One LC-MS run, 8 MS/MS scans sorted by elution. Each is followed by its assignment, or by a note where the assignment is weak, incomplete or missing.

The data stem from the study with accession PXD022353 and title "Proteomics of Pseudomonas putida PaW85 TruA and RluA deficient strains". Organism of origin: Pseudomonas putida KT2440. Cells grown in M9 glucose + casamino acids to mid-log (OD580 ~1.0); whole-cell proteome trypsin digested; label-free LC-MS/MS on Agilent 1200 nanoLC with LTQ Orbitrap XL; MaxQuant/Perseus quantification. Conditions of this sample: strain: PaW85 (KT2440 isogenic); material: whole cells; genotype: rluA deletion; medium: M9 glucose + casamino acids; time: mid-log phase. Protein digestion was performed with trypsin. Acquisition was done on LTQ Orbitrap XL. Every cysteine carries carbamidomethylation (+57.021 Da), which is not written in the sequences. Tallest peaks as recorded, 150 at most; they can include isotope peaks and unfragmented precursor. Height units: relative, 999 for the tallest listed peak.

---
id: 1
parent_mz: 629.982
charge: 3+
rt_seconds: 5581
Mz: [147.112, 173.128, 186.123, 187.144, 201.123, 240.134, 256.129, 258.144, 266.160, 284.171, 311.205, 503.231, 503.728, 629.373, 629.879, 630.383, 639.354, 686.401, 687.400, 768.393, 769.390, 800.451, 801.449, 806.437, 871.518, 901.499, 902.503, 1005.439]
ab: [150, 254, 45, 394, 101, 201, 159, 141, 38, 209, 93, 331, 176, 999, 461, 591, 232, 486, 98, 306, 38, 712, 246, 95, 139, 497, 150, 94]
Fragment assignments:
147.112  y1
187.144  a2
266.160  y2-H2O
284.171  y2
503.231  b8++
503.728  b8++ isotope
639.354  y5
768.393  y6
769.390  y6 isotope
1005.439  b8
ID: TLHHWSENLENQLHK via the M+2 peak, probability 90%
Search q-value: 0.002

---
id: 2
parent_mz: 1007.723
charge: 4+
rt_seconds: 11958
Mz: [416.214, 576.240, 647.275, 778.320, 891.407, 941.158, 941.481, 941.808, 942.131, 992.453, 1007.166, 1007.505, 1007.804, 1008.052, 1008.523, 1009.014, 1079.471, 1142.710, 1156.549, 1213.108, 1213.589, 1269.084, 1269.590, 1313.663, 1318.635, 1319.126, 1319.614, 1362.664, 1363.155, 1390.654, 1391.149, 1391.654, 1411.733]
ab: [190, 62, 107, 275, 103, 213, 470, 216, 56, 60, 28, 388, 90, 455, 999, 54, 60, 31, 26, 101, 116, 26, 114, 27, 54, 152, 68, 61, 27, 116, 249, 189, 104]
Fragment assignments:
416.214  y4
576.240  y5
647.275  y6
778.320  y7
891.407  y8
992.453  y9
1079.471  y10
1269.084  b22++
1269.590  b22++ isotope
1318.635  b23++
1319.126  b23++ isotope
1390.654  b25++
1391.149  b25++ isotope
1391.654  b25++ 2nd isotope
ID: LGGNLEAHTLEGWGYNYYRLDNVSGPASTLMACPDGK via the M+1 peak, probability 60%; LGGNLEAHTLEGWGYNYYRLDN(deam)VSGPASTLMACPDGK, probability 10%; LGGN(deam)LEAHTLEGWGYNYYRLDNVSGPASTLMACPDGK, probability 10%; LGGNLEAHTLEGWGYN(deam)YYRLDNVSGPASTLMACPDGK, probability 10%
Either deamidation, or the instrument picked a heavier isotope.
Protein: Ecotin (eco, Q88IC7)
Taxon: Pseudomonas putida

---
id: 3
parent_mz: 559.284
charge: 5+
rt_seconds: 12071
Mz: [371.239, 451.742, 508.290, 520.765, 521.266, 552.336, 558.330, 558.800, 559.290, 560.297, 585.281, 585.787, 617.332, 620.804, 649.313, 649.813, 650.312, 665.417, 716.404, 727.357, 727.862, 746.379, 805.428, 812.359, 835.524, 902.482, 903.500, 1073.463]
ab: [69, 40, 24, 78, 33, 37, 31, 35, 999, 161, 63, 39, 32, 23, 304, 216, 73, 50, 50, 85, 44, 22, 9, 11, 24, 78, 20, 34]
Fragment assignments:
371.239  b3
451.742  y7++
508.290  y8++
617.332  y5
716.404  y6
746.379  y12++
812.359  b7-NH3
902.482  y7
1073.463  b9
ID: RLTPSNCDELLFDDVIWVDQAKR via the M+2 peak, probability 90%
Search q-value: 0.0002
Protein: Arginine deiminase (arcA, Q88P52)
Taxon: Pseudomonas putida

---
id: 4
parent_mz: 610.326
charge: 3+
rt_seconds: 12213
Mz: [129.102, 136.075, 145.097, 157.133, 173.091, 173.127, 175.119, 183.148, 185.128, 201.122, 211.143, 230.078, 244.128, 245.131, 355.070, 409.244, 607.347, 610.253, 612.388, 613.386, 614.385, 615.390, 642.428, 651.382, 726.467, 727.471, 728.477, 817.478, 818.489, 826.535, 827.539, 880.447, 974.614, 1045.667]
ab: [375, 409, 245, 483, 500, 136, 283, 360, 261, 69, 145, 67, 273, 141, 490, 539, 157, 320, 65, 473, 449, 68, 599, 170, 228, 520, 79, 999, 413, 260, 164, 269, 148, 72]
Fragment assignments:
129.102  y1-H2O
230.078  b2
409.244  y7++
607.347  y5
817.478  y7
880.447  b9
ID: NDPKSPIAGMPILEAFK via the M+1 peak, probability 90%
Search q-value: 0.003
Protein: NAD(P) transhydrogenase subunit beta (pntB, Q88RH4)
Taxon: Pseudomonas putida

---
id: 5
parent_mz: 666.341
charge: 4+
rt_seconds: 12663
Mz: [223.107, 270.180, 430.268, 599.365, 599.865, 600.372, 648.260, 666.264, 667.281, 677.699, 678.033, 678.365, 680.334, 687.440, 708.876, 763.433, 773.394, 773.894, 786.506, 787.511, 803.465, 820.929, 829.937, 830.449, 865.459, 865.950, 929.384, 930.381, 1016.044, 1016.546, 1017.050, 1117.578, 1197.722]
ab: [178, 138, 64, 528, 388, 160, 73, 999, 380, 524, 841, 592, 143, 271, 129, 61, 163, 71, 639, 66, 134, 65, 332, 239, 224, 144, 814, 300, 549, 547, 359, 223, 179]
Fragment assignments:
708.876  y12++
773.394  y13++
773.894  y13++ isotope
865.459  y15++
1117.578  b9
ID: SLWDRQFIAEGCELVRQALQSR, probability 35%

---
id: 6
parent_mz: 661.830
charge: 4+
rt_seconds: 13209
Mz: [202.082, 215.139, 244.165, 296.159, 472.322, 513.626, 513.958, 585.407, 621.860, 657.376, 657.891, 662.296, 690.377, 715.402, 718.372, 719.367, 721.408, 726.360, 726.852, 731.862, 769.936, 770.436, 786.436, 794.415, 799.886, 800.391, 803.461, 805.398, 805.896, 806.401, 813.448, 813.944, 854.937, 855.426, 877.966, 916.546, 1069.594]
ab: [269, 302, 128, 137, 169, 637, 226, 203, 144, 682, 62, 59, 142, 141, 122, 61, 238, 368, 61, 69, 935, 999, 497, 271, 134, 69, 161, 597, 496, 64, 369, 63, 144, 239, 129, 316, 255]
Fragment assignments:
202.082  b2
690.377  y6
731.862  y13++
786.436  y7-NH3
803.461  y7
805.398  y14++
805.896  y14++ isotope
806.401  y14++ 2nd isotope
854.937  y15++
916.546  y8
ID: SNLGDYATLVFDCDGVLLDSNKVK via the M+1 peak, probability 90%
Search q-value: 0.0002
Protein: phosphoglycolate phosphatase (PP_1789, Q88LY7)
Taxon: Pseudomonas putida

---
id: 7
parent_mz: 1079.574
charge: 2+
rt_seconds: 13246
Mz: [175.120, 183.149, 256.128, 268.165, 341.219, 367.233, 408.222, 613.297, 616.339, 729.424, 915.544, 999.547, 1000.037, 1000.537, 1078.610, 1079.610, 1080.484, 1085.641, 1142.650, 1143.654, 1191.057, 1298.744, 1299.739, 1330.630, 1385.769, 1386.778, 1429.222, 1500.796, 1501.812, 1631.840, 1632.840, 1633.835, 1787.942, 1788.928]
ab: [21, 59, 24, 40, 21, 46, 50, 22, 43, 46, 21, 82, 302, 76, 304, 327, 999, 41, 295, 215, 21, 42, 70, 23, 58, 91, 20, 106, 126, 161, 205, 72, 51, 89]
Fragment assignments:
175.120  y1
256.128  b3
268.165  int PIG
367.233  int PIGV
408.222  b5-H2O
613.297  int PIGVMD
616.339  y5
729.424  y6
915.544  y8
999.547  y20++
1085.641  y10
1142.650  y11
1143.654  y11 isotope
1298.744  y13
1299.739  y13 isotope
1385.769  y14
1386.778  y14 isotope
1500.796  y15
1631.840  y16
1632.840  y16 isotope
1633.835  y16 2nd isotope
1787.942  y18
ID: SAPIGVMDSGVGGLSVLAEIQR via the M+2 peak, probability 99%
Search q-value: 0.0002
Protein: Glutamate racemase (murI, Q88PW2)
Taxon: Pseudomonas putida

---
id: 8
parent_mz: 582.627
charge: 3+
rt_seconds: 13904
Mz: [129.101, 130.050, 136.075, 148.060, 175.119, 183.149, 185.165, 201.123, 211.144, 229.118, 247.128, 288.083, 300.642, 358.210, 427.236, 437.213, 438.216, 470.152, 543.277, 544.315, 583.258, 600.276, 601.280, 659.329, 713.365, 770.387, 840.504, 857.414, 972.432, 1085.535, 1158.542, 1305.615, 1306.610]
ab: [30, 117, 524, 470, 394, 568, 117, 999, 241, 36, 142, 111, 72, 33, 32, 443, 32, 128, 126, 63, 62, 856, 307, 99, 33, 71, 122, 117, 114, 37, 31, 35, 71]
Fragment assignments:
136.075  imm. Y
175.119  y1
183.149  int IP-CO
201.123  a2
211.144  int IP
229.118  b2
300.642  y4++
358.210  int PIF
437.213  y3
438.216  y3 isotope
544.315  int PIFSV
600.276  y4
601.280  y4 isotope
713.365  y5
770.387  y6
857.414  y7
972.432  y8
1158.542  y10
1305.615  y11
1306.610  y11 isotope
ID: DIPIFSVDSGLYFDR via the M+2 peak, probability 99%
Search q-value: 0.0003
Protein: LPS-assembly protein LptD (lptD, A0A140FVZ0)
Taxon: Pseudomonas putida